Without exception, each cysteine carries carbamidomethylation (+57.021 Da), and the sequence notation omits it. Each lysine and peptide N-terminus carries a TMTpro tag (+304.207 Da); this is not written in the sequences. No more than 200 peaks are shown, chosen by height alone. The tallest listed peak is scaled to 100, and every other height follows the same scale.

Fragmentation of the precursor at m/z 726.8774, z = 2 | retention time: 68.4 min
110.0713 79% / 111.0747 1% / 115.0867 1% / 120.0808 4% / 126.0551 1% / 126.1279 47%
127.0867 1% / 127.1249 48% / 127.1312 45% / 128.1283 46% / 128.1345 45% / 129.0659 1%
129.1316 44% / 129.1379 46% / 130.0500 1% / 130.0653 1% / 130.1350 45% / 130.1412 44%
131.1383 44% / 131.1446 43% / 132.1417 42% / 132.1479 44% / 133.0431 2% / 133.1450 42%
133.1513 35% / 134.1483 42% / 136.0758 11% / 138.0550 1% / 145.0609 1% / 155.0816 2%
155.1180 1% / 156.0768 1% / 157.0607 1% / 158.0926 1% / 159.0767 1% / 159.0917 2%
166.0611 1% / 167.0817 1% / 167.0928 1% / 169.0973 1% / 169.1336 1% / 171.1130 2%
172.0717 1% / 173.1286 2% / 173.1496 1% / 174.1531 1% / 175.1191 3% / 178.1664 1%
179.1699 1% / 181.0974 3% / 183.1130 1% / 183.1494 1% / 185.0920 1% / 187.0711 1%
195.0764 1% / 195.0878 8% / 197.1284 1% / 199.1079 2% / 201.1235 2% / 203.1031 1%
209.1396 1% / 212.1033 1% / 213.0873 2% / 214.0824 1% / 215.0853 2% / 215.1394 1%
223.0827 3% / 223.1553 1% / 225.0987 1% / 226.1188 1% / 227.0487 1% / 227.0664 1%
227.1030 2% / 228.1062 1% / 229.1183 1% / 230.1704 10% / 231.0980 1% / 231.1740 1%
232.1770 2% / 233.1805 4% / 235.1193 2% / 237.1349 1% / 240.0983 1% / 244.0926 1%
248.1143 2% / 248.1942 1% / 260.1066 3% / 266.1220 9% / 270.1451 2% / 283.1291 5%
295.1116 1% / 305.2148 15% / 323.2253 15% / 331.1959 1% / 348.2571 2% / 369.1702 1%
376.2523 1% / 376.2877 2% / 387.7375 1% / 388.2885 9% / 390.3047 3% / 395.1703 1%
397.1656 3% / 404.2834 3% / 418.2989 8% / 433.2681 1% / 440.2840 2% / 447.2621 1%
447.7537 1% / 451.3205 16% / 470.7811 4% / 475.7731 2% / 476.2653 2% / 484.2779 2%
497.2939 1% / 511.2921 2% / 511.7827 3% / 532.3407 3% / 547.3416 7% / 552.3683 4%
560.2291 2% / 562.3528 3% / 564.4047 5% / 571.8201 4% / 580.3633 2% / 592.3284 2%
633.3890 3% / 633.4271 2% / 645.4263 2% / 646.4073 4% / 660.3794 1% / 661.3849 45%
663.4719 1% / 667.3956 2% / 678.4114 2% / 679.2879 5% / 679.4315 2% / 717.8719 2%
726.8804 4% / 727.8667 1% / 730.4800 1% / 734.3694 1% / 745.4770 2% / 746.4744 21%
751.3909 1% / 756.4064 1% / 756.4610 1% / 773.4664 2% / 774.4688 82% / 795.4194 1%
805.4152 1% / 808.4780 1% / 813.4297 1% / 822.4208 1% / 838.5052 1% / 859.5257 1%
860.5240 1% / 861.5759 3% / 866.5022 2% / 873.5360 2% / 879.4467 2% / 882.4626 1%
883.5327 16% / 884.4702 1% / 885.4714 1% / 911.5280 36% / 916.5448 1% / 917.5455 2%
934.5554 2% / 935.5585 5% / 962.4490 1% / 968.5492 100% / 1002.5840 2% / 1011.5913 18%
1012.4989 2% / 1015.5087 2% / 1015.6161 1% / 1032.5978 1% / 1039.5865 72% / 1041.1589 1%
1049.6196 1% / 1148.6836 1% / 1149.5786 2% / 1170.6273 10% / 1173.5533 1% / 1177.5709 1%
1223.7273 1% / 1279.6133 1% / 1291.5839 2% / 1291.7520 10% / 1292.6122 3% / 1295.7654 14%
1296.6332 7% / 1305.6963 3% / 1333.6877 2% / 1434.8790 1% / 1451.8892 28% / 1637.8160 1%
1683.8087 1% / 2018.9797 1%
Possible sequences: {"LENLHGAMYT": "99%"}
Mods: only the fixed ones
Molecular formula: C58[13C]7H102N14[15N]2O19S
Precursor error: -0.1 ppm
Protein match: E3 ubiquitin-protein ligase RNF181 (Rnf181, Q6AXU4)
Protein positions: 156-165
Taxon: Rattus norvegicus
Observed mass: 1451.740 Da
Order taken from the database: none
Fragment ions:
968.55 → b6
774.47 → b4
110.07 → imm(H)
1039.59 → b7
127.12 → reporter ion
126.13 → reporter ion
129.14 → reporter ion
128.13 → reporter ion
661.38 → b3
128.13 → reporter ion
130.14 → reporter ion
127.13 → reporter ion
131.14 → reporter ion
130.14 → reporter ion
129.13 → reporter ion
132.15 → reporter ion
131.14 → reporter ion
132.14 → reporter ion
133.15 → reporter ion
134.15 → reporter ion
911.53 → b5
133.15 → reporter ion
746.47 → a4
1011.59 → a7
883.53 → a5
305.21 → whole tag
136.08 → imm(Y)
1170.63 → b8
418.30 → b1
195.09 → int HG
547.34 → b2
679.29 → y6
283.13 → y2
726.88 → prec++
1305.70 → a9
397.17 → int HGAM
260.11 → int GAM
390.30 → a1
633.39 → a3
511.78 → b7-NH3++
475.77 → b6-H2O++
476.27 → b6-NH3++
1333.69 → b9
511.29 → b7-H2O++
717.87 → prec-H2O++
167.09 → int HG-CO
129.07 → int GA
111.07 → imm(H) 13C
295.11 → int MY
756.46 → b4-H2O
447.26 → b5-H2O++
447.75 → b5-NH3++
244.09 → int EN

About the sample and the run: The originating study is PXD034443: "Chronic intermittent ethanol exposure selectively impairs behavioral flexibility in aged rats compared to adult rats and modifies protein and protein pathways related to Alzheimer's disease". The sample was taken from Rattus norvegicus. Experimental condition: material: hippocampus; time: young adult (8 weeks old at start); tmt mix: ethanol gavage and water gavage rats; fraction: 2. The protein sample was treated with trypsin for digestion. The instrument used was Q Exactive HF.